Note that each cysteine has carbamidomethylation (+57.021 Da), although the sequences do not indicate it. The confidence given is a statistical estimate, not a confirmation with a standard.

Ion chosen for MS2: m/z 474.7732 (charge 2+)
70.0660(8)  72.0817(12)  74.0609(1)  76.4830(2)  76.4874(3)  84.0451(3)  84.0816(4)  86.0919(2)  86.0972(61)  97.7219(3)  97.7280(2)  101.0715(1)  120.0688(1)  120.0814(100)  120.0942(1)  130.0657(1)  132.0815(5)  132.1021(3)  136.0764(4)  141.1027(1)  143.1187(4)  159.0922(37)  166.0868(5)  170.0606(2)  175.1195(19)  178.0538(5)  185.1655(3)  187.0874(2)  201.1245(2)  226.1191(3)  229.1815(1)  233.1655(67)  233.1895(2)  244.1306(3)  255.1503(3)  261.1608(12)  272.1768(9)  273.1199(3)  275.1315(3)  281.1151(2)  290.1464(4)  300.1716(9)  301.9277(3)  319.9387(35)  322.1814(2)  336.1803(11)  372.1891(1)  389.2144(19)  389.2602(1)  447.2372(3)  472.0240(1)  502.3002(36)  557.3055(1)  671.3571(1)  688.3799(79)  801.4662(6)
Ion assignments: 175.1195 y1+ +R, 290.1464 y2+ +D, 389.2144 y3+ +V, 502.3002 y4+ +L, 688.3799 y5+ +W, 801.4662 y6+ +L, 261.1608 b2+ +FL, 447.2372 b3+ +W, 273.1199 y2-NH3+, 372.1891 y3-NH3+, 671.3571 y5-NH3+, 336.1803 y5-NH3++, 233.1655 a2+, 272.1768 internal LW-CO, 300.1716 internal LW, 72.0817 immonium V, 86.0972 immonium L/I, 120.0814 immonium F, 159.0922 immonium W
Top hit: FLWLVDR
Probability correct: 0.99
Molecular formula: C47H69N11O10 | Monoisotopic mass: 947.5229 Da | Backbone bonds with an ion: 6 of 6 | Observed mass: 947.532 Da | Order taken from the database: none

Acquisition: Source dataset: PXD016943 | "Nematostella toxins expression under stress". Biological source: Nematostella vectensis. Experimental condition: material: whole polyps (3 females pooled); strain: North Carolina population; treatment: control (20 °C, normal conditions). The digesting enzyme was trypsin. Instrument: Q Exactive (fragmentation by HCD).